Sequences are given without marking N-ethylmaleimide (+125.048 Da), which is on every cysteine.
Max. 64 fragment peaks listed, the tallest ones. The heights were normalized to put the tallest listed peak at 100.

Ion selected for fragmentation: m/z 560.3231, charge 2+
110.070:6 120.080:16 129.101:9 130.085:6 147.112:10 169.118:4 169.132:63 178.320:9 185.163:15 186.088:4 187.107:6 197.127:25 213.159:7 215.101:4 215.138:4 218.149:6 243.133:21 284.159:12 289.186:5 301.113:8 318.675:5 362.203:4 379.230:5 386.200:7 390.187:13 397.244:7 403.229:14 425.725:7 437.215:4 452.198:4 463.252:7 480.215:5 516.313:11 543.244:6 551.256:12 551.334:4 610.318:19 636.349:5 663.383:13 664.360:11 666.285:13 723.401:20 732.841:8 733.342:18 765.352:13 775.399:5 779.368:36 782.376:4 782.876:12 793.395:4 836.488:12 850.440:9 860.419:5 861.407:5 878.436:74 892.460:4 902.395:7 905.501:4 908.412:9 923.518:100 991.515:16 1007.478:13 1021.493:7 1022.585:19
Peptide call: PVSLLFTSAGK, high, 99%
Modifications: none; Monoisotopic mass: 1118.6336 Da; Precursor error: -1.7 ppm; Share of listed intensity explained: 42%; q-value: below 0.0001; Precursor neutral mass: 1118.632 Da; Order taken from the database: S8-G10
Annotated peaks: {"120.080": "imm. F", "129.101": "y1-18", "130.085": "y1-17", "147.112": "y1", "169.132": "a2", "187.107": "y2-17", "197.127": "b2", "284.159": "b3", "362.203": "y4", "379.230": "b4-18", "397.244": "b4", "463.252": "y5", "610.318": "y6", "723.401": "y7", "836.488": "y8", "905.501": "y9-18", "923.518": "y9", "1022.585": "y10"}

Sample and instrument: Species in the dataset: Yarrowia lipolytica and Rhodotorula toruloides. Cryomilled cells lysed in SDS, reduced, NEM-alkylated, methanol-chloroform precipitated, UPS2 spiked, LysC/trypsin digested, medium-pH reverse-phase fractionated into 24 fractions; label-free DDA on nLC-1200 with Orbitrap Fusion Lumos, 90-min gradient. Experimental condition: strain: IFO0880; material: cells; method: label-free data-dependent acquisition, Orbitrap Fusion Lumos. Digested with trypsin. Dissociation method: HCD.